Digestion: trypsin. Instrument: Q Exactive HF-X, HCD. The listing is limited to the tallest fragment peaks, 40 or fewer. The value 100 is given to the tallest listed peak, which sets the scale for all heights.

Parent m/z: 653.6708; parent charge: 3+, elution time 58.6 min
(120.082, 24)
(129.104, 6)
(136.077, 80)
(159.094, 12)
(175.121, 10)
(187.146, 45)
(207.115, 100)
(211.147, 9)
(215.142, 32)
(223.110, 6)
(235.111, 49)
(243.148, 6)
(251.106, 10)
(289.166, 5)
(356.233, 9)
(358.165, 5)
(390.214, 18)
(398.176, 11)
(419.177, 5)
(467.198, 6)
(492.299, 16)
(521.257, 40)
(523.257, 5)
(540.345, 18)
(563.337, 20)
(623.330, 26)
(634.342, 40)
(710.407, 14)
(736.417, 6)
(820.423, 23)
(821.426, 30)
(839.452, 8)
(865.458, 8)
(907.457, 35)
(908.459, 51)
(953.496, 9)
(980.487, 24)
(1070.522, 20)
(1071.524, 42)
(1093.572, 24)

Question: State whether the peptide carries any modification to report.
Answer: Negative.

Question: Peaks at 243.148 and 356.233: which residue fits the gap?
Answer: Difference 113.085, in line with leucine or isoleucine (L/I) (residue mass 113.084).

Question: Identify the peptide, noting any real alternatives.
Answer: NKLPEFNYNEFAGFLR (0.99)

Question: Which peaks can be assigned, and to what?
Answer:
y1 +R	175.121
y4 +GFL	492.299
y5 +A	563.337
y6 +F	710.407
y7 +E	839.452
y8 +N	953.496
b2 +NK	243.148
b3 +L	356.233
immonium F	120.082
immonium Y	136.077
Probable co-eluting peptide: SFYSWLMTNR (2+, m/z 652.82): b2 235.111, y2 289.166, y3 390.214, b3 398.176, y4 521.257, y5 634.342, y6 820.423, y7 907.457, y8 1070.522